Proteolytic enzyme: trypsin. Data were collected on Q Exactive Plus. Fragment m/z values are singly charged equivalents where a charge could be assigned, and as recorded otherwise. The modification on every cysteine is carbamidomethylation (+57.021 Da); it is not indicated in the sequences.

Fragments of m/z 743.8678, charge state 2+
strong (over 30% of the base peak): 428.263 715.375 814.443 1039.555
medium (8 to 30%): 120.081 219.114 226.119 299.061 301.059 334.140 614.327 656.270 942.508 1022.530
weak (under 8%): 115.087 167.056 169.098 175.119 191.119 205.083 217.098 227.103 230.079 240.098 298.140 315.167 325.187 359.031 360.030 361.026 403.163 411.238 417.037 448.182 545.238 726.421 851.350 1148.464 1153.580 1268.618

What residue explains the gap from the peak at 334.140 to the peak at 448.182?
The gap comes to 114.042. The residue that fits is asparagine (N), residue mass 114.043.

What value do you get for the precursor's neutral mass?
(m/z − 1.00728) × 2 = 1485.721 Da.

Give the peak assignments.
y1 +R = 175.119, y4 +PGV = 428.263, y6 +GE = 614.327, y7 +T = 715.375, y8 +V = 814.443, y9 +Q = 942.508, y10 +P = 1039.555, y12 +DN = 1268.618, b2 +FA = 219.114, b3 +D = 334.140, b4 +N = 448.182, b5 +P = 545.238, y4-17 = 411.238, y10-17 = 1022.530, b6-17 = 656.270, a2 = 191.119, internal PQ = 226.119, internal EP = 227.103, internal DN = 230.079, internal PQV = 325.187, immonium F = 120.081

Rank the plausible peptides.
FADNPQVTGEPGVR
Estimated probability: 0.99
Could also be: none found

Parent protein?
diguanylate cyclase (HWQ14_16480, A0A7H8UHJ9), residues 98 to 111.